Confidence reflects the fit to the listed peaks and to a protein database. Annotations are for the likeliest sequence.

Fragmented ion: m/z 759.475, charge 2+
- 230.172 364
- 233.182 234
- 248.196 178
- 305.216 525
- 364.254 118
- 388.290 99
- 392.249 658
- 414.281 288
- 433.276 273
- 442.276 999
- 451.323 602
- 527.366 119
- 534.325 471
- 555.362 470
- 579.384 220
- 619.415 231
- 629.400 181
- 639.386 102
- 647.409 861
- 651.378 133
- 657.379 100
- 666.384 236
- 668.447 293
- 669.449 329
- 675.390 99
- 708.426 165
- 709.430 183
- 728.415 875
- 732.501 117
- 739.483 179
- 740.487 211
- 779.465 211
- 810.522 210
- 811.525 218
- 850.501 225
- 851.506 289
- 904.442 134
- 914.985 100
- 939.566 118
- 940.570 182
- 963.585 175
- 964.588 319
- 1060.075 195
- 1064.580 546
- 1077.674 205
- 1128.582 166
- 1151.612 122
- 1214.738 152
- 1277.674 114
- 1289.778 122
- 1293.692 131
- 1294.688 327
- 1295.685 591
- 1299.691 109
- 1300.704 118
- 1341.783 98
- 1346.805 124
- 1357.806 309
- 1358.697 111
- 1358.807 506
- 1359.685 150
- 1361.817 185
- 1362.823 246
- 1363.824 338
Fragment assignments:
- y1 +K(tmtpro), 451.323
- y2 +Q, 579.384
- y3 +E, 708.426
- y4 +A, 779.465
- y5 +A, 850.501
- y6 +L, 963.585
- b1 +(tmtpro)-H, 442.276
- b2 +I, 555.362
- b3 +L, 668.447
- b4 +A, 739.483
- b5 +A, 810.522
- b6 +E, 939.566
- a1, 414.281
- a2, 527.366
- whole tag, 305.216
- b5 iso1, 811.525
Possible sequences:
  (tmtpro)-HILAAEQK(tmtpro) (almost certain, 99%)
Molecular formula: C56[13C]14H118N14[15N]4O18
Matched intensity: 29%
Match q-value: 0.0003
Protein match: Exocyst complex component 5 (Exoc5, Q3TPX4)
Location: 549-556
Taxon: Mus musculus

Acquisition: The biological material was derived from Mus musculus. Conditions of this sample: run type: fraction series; material: hippocampus; fraction: 1. The sample was digested using trypsin. Tandem mass spectra were obtained on Orbitrap Exploris 480 by means of HCD fragmentation.